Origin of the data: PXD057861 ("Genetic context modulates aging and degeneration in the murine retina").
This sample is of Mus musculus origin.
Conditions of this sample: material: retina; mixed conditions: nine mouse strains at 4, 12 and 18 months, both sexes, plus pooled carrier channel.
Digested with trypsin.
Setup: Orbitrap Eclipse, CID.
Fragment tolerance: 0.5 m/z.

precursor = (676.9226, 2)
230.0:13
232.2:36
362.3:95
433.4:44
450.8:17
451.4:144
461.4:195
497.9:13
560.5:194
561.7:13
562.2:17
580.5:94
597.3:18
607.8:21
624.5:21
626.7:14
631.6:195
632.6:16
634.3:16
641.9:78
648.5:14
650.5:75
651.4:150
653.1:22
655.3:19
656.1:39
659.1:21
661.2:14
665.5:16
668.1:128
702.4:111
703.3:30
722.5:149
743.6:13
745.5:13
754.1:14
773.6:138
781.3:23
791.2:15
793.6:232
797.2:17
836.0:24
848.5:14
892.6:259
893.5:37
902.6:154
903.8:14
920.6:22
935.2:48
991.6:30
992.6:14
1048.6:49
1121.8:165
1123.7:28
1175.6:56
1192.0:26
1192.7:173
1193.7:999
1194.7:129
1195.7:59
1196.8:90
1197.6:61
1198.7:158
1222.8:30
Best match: [TMTpro]-GVVAAAEK[TMTpro]
Chance of being right: 0.99
Modifications: a TMTpro tag on the N-terminus and a TMTpro tag on K8
Monoisotopic mass: 1351.8320 Da
Precursor mass error: -1.0 ppm
Share of listed intensity explained: 46%
Backbone bonds with an ion: 7 of 7
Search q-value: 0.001
Measured neutral mass: 1351.831 Da
Termini: one end was not made by the enzyme
Order taken from the database: none
Fragment annotation: y6 at 892.6, y5 at 793.6, b4 at 631.6, b2 at 461.4, b3 at 560.5, b7 at 902.6, y3 at 651.4, y4 at 722.5, y1 at 451.4, b6 at 773.6, prec-H2O++ at 668.1, b5 at 702.4, b1 at 362.3, y2 at 580.5, y6 isotope at 893.5, y7 at 991.6, b5 isotope at 703.3, b4 isotope at 632.6, y7 isotope at 992.6, b3 isotope at 561.7